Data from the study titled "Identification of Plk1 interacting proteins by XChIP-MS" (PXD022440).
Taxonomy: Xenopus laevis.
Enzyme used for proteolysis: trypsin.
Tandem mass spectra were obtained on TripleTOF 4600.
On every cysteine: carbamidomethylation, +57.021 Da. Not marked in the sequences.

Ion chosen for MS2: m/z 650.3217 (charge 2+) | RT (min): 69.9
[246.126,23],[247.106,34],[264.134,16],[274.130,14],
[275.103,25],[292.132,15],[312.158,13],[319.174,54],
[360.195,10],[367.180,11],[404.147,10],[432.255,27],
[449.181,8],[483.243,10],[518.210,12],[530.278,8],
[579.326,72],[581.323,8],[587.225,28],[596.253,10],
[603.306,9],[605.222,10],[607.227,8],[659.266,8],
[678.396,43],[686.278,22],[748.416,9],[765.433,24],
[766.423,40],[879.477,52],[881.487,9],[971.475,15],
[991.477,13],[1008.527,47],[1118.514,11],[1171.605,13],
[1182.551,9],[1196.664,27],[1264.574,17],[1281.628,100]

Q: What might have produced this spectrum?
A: QYENSVFIGSR - high, 99%

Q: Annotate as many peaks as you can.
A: y5 at 579.326; y3 at 319.174; y8 at 879.477; y9 at 1008.527; y6 at 678.396; y4 at 432.255; b2-17 at 275.103; y7 at 765.433; a2 at 264.134; b2 at 292.132; y9-17 at 991.477; b3-17 at 404.147; b5-17 at 605.222; y7-17 at 748.416

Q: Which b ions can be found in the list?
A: b2.

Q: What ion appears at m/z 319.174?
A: The signal at m/z 319.174 is annotated y3: the last 3 residues (GSR), charge 1+.